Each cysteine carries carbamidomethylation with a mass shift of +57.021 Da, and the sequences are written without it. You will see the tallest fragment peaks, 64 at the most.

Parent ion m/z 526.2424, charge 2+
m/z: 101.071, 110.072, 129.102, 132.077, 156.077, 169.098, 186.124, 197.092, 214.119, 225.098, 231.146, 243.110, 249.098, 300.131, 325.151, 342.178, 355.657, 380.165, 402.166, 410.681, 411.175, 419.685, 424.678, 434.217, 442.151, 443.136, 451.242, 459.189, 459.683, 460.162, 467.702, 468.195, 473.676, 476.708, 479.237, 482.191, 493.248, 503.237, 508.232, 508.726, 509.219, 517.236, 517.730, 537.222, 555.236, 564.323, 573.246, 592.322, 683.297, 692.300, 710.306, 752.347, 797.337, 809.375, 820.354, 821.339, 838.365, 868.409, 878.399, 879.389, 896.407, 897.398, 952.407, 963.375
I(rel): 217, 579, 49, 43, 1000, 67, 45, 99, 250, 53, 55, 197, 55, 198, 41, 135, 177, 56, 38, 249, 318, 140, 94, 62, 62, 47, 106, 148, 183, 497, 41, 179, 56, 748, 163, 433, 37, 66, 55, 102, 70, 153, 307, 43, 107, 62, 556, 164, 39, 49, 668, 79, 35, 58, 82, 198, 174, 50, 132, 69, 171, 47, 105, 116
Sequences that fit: {"VNQHLCGSH": 0.99}
Monoisotopic mass: 1050.4665 Da; Precursor mass error: +3.5 ppm; Bonds covered: 8 of 8; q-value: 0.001; Neutral mass: 1050.470 Da
Matched peaks: {"y1": 156.077, "y2": 243.110, "y3": 300.131, "y4": 460.162, "y5": 573.246, "y6": 710.306, "y6²⁺": 355.657, "y7": 838.365, "y7²⁺": 419.685, "y8": 952.407, "y8²⁺": 476.708, "b2": 214.119, "b3": 342.178, "b4": 479.237, "b5": 592.322, "b6": 752.347, "b7": 809.375, "b8": 896.407, "y2-H2O": 225.098, "y4-H2O": 442.151, "y5-H2O": 555.236, "y6-H2O": 692.300, "y7-H2O": 820.354, "y7-NH3": 821.339, "y7-H2O²⁺": 410.681, "y7-NH3²⁺": 411.175, "y8-H2O²⁺": 467.702, "y8-NH3²⁺": 468.195, "b2-NH3": 197.092, "b3-NH3": 325.151, "b8-H2O": 878.399, "b8-NH3": 879.389, "a2": 186.124, "a4": 451.242, "a5": 564.323, "a8": 868.409, "prec-H2O²⁺": 517.236, "prec-NH3²⁺": 517.730, "immonium Q": 101.071, "immonium H": 110.072}

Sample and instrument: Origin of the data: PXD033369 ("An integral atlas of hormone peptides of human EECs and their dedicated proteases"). Sample origin: Homo sapiens. Sample conditions: genotype: wild type. The samples were not digested with a protease. Analysis was carried out on Orbitrap Exploris 480.